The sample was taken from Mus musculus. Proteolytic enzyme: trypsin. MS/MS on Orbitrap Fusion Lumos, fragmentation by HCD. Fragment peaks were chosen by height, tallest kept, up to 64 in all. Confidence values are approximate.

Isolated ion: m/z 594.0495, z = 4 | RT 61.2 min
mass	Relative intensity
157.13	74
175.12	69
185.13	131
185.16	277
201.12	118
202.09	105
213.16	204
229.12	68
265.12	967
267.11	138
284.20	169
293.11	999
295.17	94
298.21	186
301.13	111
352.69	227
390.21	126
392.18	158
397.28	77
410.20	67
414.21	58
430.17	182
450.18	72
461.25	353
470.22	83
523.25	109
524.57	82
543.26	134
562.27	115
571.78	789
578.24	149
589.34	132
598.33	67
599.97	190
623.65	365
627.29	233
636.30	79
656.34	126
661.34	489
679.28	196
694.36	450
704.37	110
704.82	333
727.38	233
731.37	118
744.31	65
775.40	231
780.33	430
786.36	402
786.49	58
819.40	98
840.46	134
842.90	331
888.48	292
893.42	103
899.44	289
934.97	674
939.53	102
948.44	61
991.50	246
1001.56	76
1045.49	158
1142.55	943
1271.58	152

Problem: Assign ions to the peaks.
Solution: y1 (175.12), y3 (390.21), y4 (461.25), y5 (589.34), y5++ (295.17), y6 (704.37), y6++ (352.69), y7 (819.40), y7++ (410.20), y8 (948.44), y9 (1045.49), y9++ (523.25), y10 (1142.55), y10++ (571.78), y11 (1271.58), y11++ (636.30), y12++ (704.82), y12+++ (470.22), y13++ (786.36), y13+++ (524.57), y14++ (842.90), y14+++ (562.27), y15++ (899.44), y15+++ (599.97), y16++ (934.97), y16+++ (623.65), y17++ (991.50), y17+++ (661.34), y18+++ (694.36), b2 (293.11), b3 (392.18), y11-H2O++ (627.29), a2 (265.12), int(LA-CO) (157.13), int(LA) (185.13), int(VL-CO) (185.16), int(EV-CO) (201.12), int(VL) (213.16), int(EV) (229.12), int(HE) (267.11), int(VLA) (284.20), int(LAL) (298.21), int(YH) (301.13), int(VLAL) (397.28), int(LYH) (414.21), int(YHE) (430.17), int(LYHE) (543.26)

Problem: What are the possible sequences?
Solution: YEVLALLYHEPPEDDKASQR (confidence 0.99)
Probably co-isolated: KQFLEELLTTQC[Carbamidomethyl]DR [z=3] - y3 (450.18), y4 (578.24), y5 (679.28), b6 (775.40), y6 (780.33), b7 (888.48), y7 (893.42), b8 (1001.56)